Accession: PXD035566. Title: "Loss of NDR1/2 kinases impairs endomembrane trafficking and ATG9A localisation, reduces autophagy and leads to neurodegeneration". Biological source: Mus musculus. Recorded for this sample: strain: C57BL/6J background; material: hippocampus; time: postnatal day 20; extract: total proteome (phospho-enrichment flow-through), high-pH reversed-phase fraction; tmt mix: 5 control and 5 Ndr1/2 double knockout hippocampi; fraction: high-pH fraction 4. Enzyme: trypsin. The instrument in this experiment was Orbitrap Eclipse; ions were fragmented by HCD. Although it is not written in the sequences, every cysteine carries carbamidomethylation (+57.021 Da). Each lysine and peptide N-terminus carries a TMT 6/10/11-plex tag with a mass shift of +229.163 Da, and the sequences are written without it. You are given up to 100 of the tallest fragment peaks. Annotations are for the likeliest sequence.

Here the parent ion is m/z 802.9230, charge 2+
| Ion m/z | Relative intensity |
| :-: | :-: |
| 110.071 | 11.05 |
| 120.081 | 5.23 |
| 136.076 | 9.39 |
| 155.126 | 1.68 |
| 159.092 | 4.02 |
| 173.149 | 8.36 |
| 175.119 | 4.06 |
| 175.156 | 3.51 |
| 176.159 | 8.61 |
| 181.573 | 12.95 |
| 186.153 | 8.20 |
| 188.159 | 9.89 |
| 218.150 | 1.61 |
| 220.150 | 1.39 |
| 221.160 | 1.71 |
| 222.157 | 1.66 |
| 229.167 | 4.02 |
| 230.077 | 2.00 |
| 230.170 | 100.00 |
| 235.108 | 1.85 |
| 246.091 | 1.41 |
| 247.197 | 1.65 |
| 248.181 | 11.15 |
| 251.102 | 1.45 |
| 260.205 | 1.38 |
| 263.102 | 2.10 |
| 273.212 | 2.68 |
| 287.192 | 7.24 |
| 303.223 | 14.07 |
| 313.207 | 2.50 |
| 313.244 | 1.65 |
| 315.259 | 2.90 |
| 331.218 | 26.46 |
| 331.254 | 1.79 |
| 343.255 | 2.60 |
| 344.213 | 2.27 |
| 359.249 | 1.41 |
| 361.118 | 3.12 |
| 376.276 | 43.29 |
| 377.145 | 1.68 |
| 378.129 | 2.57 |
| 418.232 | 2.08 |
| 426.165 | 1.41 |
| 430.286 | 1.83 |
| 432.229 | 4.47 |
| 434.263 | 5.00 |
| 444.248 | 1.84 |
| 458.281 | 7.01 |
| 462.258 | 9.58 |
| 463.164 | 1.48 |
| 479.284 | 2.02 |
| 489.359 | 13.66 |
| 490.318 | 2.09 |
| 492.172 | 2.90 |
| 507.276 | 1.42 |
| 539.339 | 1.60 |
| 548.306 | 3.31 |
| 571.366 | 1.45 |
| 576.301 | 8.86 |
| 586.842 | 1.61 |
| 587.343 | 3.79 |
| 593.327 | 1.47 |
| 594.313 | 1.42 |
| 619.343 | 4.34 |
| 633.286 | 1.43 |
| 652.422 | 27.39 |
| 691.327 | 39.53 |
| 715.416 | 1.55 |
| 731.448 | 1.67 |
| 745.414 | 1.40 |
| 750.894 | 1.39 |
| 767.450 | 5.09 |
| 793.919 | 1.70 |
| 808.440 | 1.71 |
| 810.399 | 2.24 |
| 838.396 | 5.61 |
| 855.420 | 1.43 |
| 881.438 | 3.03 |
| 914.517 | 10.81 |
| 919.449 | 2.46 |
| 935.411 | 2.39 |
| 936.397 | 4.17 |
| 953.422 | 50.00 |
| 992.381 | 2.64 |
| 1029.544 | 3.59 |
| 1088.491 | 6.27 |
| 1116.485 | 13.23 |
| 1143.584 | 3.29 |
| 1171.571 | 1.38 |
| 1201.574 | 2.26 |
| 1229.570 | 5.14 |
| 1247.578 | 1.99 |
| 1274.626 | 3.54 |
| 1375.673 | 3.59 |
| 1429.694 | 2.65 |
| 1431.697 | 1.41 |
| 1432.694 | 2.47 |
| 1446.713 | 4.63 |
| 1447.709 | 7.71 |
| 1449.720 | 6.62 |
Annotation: 120.081 (F immonium), 136.076 (Y immonium), 230.077 (internal ND), 230.170 (cleaved tag), 235.108 (internal DF-CO), 246.091 (internal MN), 263.102 (internal DF), 303.223 (a1), 331.218 (b1), 359.249 (y1-NH3), 361.118 (internal MND), 376.276 (y1), 377.145 (internal NDF), 378.129 (internal DFD), 426.165 (internal FDY), 434.263 (a2), 444.248 (b2-H2O), 462.258 (b2), 489.359 (y2), 492.172 (internal NDFD), 548.306 (a3), 576.301 (b3), 652.422 (y3), 691.327 (b4), 767.450 (y4), 793.919 (prec-H2O 2+), 810.399 (a5), 838.396 (b5), 914.517 (y5), 935.411 (b6-H2O), 936.397 (b6-NH3), 953.422 (b6), 1029.544 (y6), 1088.491 (a7), 1116.485 (b7), 1143.584 (y7), 1201.574 (a8), 1229.570 (b8), 1274.626 (y8)
Candidates, best first:
#1 TMNDFDYLK, very high
PTMs: only the fixed ones
Cleavages seen: 8 of 8
Observed mass: 1603.831 Da